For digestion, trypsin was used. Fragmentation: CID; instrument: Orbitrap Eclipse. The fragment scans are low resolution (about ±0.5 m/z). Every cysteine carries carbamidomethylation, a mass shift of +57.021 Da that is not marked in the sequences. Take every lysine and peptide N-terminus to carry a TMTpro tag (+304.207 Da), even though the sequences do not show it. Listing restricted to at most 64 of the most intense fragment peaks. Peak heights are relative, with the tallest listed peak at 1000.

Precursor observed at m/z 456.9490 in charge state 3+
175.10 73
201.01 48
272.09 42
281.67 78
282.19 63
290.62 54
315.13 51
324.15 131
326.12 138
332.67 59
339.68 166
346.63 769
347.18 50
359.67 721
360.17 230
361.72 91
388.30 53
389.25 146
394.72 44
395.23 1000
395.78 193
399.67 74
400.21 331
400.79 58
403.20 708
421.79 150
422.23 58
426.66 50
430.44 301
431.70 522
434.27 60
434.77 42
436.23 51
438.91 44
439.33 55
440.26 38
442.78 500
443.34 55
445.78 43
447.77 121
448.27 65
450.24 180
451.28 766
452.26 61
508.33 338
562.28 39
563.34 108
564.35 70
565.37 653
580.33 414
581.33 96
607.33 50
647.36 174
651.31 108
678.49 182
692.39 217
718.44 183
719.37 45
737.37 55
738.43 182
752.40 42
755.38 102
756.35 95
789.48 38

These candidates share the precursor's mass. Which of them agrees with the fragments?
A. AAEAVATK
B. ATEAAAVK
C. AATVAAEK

C - AATVAAEK.

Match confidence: 90%
Other candidates: SIAAAAEK [5%]
Fragment assignments for the first candidate:
y1 451.28
y2 580.33
y3 651.31
y4++ 361.72
b4 647.36
b4++ 324.15
b5 718.44
b5++ 359.67
b6 789.48
b6++ 395.23
y1-NH3 434.27
y2-H2O 562.28
y2-NH3 563.34
y1 iso1 452.26
y2 iso1 581.33
b5 iso1 719.37